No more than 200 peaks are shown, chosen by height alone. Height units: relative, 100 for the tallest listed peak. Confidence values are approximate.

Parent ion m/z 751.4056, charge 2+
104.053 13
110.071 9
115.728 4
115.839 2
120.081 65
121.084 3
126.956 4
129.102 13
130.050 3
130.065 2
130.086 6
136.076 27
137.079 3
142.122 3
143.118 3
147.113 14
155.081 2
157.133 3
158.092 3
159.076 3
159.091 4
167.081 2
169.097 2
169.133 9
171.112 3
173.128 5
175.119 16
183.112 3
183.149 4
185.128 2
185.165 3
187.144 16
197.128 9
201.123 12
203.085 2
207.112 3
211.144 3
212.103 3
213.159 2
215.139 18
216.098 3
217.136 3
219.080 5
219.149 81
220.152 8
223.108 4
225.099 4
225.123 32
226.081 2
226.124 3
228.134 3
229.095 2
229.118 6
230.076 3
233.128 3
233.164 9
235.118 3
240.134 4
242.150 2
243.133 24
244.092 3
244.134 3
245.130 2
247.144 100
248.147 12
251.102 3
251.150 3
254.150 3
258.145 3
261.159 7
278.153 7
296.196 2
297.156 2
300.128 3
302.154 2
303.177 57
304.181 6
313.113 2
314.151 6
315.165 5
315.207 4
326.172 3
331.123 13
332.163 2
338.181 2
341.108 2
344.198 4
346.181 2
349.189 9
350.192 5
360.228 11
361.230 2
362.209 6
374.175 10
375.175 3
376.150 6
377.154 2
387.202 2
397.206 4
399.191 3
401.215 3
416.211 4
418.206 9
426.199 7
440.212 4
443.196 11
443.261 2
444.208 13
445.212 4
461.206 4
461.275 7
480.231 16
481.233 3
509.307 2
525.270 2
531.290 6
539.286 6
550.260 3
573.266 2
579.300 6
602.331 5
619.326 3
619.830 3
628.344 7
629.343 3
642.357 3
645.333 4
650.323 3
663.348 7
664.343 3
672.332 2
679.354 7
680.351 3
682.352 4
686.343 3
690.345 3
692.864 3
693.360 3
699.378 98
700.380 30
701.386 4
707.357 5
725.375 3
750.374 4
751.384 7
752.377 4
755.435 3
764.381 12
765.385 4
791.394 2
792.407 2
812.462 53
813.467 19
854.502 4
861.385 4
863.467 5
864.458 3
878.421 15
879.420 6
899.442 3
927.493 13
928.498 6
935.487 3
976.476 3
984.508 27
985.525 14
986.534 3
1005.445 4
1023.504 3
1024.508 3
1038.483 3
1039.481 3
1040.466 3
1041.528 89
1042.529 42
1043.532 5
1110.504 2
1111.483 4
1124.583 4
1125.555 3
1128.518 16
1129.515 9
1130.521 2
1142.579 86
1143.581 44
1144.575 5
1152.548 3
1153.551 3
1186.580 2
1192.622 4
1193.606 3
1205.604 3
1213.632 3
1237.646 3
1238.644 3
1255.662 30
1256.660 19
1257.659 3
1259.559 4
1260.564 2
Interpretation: VFLTGGDLPALDGAR
Estimated probability: 99%
Elemental formula: C67H108N18O21
Theoretical neutral mass: 1500.7936 Da
Share of listed intensity explained: 63%
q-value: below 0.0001
Protein's organism: Mus musculus
Neutral mass: 1500.797 Da
Fragment assignments: {"120.081": "immonium F", "121.084": "immonium F 13C", "157.133": "int. AL-CO", "158.092": "y_1-NH3", "159.076": "int. TG", "169.097": "int. PA", "175.119": "y_1", "183.149": "int. LP-CO", "185.128": "int. AL", "187.144": "int. LT-CO", "197.128": "int. LT-H2O", "201.123": "int. DL-CO", "211.144": "int. LP", "215.139": "int. LT", "216.098": "int. TGG", "219.149": "a_2", "220.152": "a_2 13C", "229.118": "int. DL", "230.076": "int. GGD", "233.164": "int. FL-CO", "244.092": "int. DGA", "247.144": "b_2", "248.147": "b_2 13C", "261.159": "int. FL", "303.177": "y_3", "304.181": "y_3 13C", "326.172": "int. DLP", "331.123": "int. TGGD", "344.198": "int. FLT-H2O", "360.228": "b_3", "361.230": "b_3 13C", "362.209": "int. FLT", "397.206": "int. DLPA", "418.206": "y_4", "443.261": "b_4-H2O", "461.275": "b_4", "525.270": "int. PALDGA", "531.290": "y_5", "602.331": "y_6", "619.326": "y_13-H2O^2+", "619.830": "y_13-H2O^2+ 13C", "672.332": "b_7-H2O", "682.352": "y_7-NH3", "690.345": "b_7", "692.864": "y_14-H2O^2+", "693.360": "y_14-H2O^2+ 13C", "699.378": "y_7", "700.380": "y_7 13C", "701.386": "y_7 13C2", "812.462": "y_8", "813.467": "y_8 13C", "927.493": "y_9", "928.498": "y_9 13C", "984.508": "y_10", "1024.508": "y_11-NH3", "1041.528": "y_11", "1042.529": "y_11 13C", "1043.532": "y_11 13C2", "1125.555": "y_12-NH3", "1142.579": "y_12", "1143.581": "y_12 13C", "1144.575": "y_12 13C2", "1237.646": "y_13-H2O", "1238.644": "y_13-H2O 13C", "1255.662": "y_13", "1256.660": "y_13 13C", "1257.659": "y_13 13C2"}

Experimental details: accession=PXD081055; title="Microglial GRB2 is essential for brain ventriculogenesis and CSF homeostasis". Sample organism: Mus musculus. Enzyme used for proteolysis: trypsin. MS instrument: Q Exactive Plus | fragmentation: HCD.